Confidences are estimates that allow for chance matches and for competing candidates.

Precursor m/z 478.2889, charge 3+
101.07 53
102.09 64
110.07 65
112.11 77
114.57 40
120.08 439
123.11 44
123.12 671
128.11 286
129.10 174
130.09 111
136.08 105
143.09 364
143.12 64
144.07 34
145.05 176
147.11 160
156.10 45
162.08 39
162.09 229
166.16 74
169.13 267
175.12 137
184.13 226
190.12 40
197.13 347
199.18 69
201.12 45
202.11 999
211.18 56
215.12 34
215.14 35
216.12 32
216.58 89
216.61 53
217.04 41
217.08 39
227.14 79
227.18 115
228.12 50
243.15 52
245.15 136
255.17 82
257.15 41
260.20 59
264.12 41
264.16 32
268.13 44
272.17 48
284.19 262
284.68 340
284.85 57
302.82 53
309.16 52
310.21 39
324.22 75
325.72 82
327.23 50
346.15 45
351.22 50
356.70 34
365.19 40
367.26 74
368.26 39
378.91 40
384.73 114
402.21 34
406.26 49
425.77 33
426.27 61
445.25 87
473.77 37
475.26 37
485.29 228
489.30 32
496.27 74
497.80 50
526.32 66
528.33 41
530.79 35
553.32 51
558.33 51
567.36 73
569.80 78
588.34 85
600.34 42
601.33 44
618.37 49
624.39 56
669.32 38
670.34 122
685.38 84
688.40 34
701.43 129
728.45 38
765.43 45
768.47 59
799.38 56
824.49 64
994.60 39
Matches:
  [Delta:H(2)C(2)]-LGIEGLSLHNILK, probability 0.70
  none of these, probability 0.30
Measured neutral mass: 1431.845 Da
Identified fragments:
* 110.07 = immonium H
* 112.11 = a1
* 129.10 = y1-18
* 130.09 = y1-17
* 147.11 = y1
* 169.13 = a2
* 197.13 = b2
* 260.20 = y2
* 310.21 = b3
* 473.77 = b9^2
* 489.30 = y9-17^2
* 496.27 = b5
* 497.80 = y9^2
* 530.79 = b10^2
* 553.32 = y10-18^2
* 624.39 = y5
* 824.49 = y7
* 994.60 = y9

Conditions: The sample under study is from Mus musculus. Sample details: strain: C57BL/6; material: jejunum enterocytes. The digest was prepared with trypsin. Fragmentation | HCD.